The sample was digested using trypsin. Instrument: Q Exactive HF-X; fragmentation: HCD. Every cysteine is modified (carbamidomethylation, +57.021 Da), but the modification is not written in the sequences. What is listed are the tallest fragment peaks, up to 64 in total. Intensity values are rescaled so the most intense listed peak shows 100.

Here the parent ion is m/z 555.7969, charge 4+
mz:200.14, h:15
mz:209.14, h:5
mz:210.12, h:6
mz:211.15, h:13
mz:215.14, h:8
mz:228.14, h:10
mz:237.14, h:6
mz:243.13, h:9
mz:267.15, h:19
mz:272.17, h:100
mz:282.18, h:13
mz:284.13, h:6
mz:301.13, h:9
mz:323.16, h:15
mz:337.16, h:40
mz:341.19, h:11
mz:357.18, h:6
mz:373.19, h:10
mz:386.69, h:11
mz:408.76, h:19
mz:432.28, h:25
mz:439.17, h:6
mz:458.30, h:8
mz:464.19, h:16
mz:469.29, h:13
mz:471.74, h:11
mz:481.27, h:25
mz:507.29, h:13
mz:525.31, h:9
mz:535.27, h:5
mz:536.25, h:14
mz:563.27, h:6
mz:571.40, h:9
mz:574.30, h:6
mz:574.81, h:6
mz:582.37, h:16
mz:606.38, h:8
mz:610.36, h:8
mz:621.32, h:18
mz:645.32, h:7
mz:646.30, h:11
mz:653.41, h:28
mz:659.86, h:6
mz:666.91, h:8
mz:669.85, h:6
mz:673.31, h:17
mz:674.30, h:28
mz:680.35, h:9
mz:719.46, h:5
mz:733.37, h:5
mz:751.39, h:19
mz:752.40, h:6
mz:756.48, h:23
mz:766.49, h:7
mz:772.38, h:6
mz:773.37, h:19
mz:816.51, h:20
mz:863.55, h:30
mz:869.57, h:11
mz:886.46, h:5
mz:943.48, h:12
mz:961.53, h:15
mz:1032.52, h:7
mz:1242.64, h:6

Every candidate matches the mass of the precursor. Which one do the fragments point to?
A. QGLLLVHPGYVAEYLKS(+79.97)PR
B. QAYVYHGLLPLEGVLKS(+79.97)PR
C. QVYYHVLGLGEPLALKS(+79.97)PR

C: QVYYHVLGLGEPLALKS(+79.97)PR.

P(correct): 99%
Peak annotations: 200.14 = a2; 209.14 = internal HV-CO; 210.12 = b2-H2O; 211.15 = internal PL; 228.14 = b2; 237.14 = internal HV; 272.17 = y2; 282.18 = internal PLA; 284.13 = internal GEP; 301.13 = internal YH; 337.16 = b5-H2O++; 341.19 = y3-H3PO4; 357.18 = internal GLGE; 373.19 = b3-H2O; 386.69 = b6-H2O++; 432.28 = y8-H3PO4++; 439.17 = y3; 464.19 = internal YYH; 469.29 = y4-H3PO4; 471.74 = b8-H2O++; 481.27 = y8++; 525.31 = y10-H3PO4++; 536.25 = b4-H2O; 574.30 = y10++; 582.37 = y5-H3PO4; 610.36 = y12-H3PO4++; 621.32 = b11-H2O++; 653.41 = y6-H3PO4; 666.91 = y13-H3PO4++; 669.85 = b12-H2O++; 673.31 = b5-H2O; 674.30 = b5-NH3; 680.35 = y5; 751.39 = y6; 766.49 = y7-H3PO4; 772.38 = b6-H2O; 773.37 = b6-NH3; 863.55 = y8-H3PO4; 886.46 = b7-NH3; 943.48 = b8-NH3; 961.53 = y8